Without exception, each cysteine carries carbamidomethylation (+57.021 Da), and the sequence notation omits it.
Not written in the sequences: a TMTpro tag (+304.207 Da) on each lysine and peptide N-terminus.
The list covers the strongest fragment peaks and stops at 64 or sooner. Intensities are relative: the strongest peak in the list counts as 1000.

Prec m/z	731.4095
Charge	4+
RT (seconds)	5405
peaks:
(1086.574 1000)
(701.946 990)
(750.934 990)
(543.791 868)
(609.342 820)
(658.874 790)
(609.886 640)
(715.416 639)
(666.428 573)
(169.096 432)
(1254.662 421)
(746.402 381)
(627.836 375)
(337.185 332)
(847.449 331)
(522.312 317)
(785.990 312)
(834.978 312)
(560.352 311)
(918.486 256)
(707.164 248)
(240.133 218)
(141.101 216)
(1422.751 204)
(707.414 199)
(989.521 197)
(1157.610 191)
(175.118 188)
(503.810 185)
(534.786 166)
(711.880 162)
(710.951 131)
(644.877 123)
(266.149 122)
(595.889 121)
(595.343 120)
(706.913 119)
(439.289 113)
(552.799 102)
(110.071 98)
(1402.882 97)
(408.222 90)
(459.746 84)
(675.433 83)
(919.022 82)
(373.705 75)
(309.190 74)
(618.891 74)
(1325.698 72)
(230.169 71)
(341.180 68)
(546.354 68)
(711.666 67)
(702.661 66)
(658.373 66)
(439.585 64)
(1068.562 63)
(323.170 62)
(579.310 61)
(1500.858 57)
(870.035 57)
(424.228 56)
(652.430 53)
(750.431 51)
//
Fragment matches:
- immonium H, 110.071
- internal-AP-CO, 141.101
- internal-AP, 169.096
- y1+, 175.118
- internal-APA, 240.133
- internal-PAP, 266.149
- internal-APAP, 337.185
- internal-PAAT, 341.180
- y6++, 373.705
- internal-PAPAA, 408.222
- y7++, 424.228
- b3-H3PO4++, 439.289
- y8++, 459.746
- b4-H3PO4++, 503.810
- y4+, 522.312
- y10-H2O++, 534.786
- y10++, 543.791
- b4++, 552.799
- b5-H3PO4++, 560.352
- y11++, 579.310
- y5+, 609.342
- b6-H3PO4++, 609.886
- y12++, 627.836
- b6++, 658.874
- b7-H3PO4++, 666.428
- b8-H3PO4++, 701.946
- prec-H3PO4++++, 706.913
- prec-H3PO4++++ 13C, 707.164
- prec-H3PO4++++ 13C2, 707.414
- y14++, 711.880
- b7++, 715.416
- y6+, 746.402
- b8++, 750.934
- b10-H3PO4++, 785.990
- b10++, 834.978
- y7+, 847.449
- b12-H3PO4++, 870.035
- y8+, 918.486
- b12++, 919.022
- y9+, 989.521
- y10-H2O+, 1068.562
- y10+, 1086.574
- y11+, 1157.610
- y12+, 1254.662
- y13+, 1325.698
- b8-H3PO4+, 1402.882
- y14+, 1422.751
- b8+, 1500.858
Best hit: AKS[Phospho]ELVLAPAPAPAATHSPLHR (confidence 0.45)

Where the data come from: Proteins were proteolysed with trypsin. Fragmentation technique: HCD.